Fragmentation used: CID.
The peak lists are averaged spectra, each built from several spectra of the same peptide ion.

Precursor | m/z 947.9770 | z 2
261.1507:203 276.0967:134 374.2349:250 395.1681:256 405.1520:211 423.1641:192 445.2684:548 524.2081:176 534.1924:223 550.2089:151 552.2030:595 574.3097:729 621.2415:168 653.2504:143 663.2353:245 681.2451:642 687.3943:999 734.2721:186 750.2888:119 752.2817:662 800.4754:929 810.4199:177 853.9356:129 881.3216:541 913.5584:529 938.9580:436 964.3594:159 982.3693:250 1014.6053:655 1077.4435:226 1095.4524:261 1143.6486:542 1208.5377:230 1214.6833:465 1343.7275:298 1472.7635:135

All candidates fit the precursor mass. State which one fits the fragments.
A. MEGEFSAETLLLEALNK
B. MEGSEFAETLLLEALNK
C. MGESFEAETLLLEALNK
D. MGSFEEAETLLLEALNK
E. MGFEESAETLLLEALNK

D: MGSFEEAETLLLEALNK. b and y ions with a match: 16 for A, 18 for B, 20 for C, 23 for D and 17 for E.

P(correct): 99%
Peaks accounted for: 261.1507 y_2; 276.0967 b_3; 374.2349 y_3; 395.1681 a_4; 405.1520 b_4-H2O; 423.1641 b_4; 445.2684 y_4; 524.2081 a_5; 534.1924 b_5-H2O; 552.2030 b_5; 574.3097 y_5; 653.2504 a_6; 663.2353 b_6-H2O; 681.2451 b_6; 687.3943 y_6; 734.2721 b_7-H2O; 752.2817 b_7; 800.4754 y_7; 810.4199 y_14++; 853.9356 y_15++; 881.3216 b_8; 913.5584 y_8; 938.9580 prec-H2O++; 964.3594 b_9-H2O; 982.3693 b_9; 1014.6053 y_9; 1077.4435 b_10-H2O; 1095.4524 b_10; 1143.6486 y_10; 1208.5377 b_11; 1214.6833 y_11; 1343.7275 y_12; 1472.7635 y_13